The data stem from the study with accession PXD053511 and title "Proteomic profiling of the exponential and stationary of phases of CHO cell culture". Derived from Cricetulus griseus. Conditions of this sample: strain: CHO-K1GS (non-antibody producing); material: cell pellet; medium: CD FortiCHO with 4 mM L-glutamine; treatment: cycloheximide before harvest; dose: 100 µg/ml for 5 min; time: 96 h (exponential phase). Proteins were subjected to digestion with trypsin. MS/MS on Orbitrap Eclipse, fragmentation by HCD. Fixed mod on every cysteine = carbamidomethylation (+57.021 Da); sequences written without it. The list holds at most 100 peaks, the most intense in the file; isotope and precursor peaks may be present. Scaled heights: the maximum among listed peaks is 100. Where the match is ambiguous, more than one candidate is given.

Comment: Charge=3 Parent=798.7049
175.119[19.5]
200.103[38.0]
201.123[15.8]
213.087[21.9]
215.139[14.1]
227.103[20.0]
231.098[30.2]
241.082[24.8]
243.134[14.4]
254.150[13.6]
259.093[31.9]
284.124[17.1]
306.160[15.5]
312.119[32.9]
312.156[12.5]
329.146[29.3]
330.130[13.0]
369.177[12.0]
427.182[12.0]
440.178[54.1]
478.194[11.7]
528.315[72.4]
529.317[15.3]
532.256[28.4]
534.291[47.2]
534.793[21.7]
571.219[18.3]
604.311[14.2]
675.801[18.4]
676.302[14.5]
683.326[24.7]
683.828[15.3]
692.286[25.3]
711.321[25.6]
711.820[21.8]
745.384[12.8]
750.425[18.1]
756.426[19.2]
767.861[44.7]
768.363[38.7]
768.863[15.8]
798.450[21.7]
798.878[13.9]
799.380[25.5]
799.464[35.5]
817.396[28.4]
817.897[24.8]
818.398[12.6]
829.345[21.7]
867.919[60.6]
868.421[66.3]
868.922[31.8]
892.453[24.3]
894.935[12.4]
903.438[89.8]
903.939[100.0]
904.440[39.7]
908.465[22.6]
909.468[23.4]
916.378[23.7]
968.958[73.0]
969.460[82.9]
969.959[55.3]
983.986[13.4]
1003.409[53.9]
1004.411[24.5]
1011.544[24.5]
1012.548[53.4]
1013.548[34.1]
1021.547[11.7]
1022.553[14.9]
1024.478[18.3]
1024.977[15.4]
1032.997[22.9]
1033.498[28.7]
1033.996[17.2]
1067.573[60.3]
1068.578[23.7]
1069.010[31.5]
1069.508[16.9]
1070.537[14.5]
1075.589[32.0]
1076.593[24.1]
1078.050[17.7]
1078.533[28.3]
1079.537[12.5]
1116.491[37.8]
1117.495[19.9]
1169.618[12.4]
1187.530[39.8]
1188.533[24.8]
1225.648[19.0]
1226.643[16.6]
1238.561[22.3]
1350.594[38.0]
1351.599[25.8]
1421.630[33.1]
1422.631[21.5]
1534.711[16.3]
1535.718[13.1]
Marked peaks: 175.119 y(1), 200.103 int. AQ, 201.123 int. TV, 227.103 int. PE, 231.098 a(2), 241.082 b(2)-H2O, 259.093 b(2), 306.160 y(2), 312.119 b(3)-H2O, 329.146 int. EAQ, 330.130 b(3), 440.178 b(4)-H2O, 532.256 y(4), 571.219 b(5)-H2O, 675.801 y(11)++, 676.302 y(11)++ isotope, 692.286 y(5), 711.321 y(12)++, 711.820 y(12)++ isotope, 767.861 y(13)++, 768.363 y(13)++ isotope, 768.863 y(13)++ 2nd isotope, 817.396 y(14)++, 817.897 y(14)++ isotope, 818.398 y(14)++ 2nd isotope, 829.345 y(6), 867.919 y(15)++, 868.421 y(15)++ isotope, 868.922 y(15)++ 2nd isotope, 903.438 y(16)++, 903.939 y(16)++ isotope, 904.440 y(16)++ 2nd isotope, 916.378 y(7), 968.958 y(17)++, 969.460 y(17)++ isotope, 969.959 y(17)++ 2nd isotope, 1003.409 y(8), 1004.411 y(8) isotope, 1024.478 y(18)-NH3++, 1024.977 y(18)-NH3++ isotope, 1032.997 y(18)++, 1033.498 y(18)++ isotope, 1033.996 y(18)++ 2nd isotope, 1116.491 y(9), 1117.495 y(9) isotope, 1187.530 y(10), 1188.533 y(10) isotope, 1350.594 y(11), 1351.599 y(11) isotope, 1421.630 y(12), 1422.631 y(12) isotope, 1534.711 y(13), 1535.718 y(13) isotope
Match: EEAQMATVLAYALSSHCPEMR (almost certain, 99%)
Monoisotopic mass: 2393.0814 Da; Precursor mass error: +4.8 ppm; Protein: Beta-1,4-glucuronyltransferase 1 (B4gat1, G3I2H6); Location: 130-150; Species: Cricetulus griseus; Neutral mass: 2393.093 Da; Order not shown by the fragments: P18-E19
Probable co-eluting peptide: IEGSITGPSVEVGTPDVDIPGLGGK (3+), giving 243.134 b(2), 528.315 y(6), 756.426 y(8), 1067.573 y(11), 1070.537 b(11), 1225.648 y(13)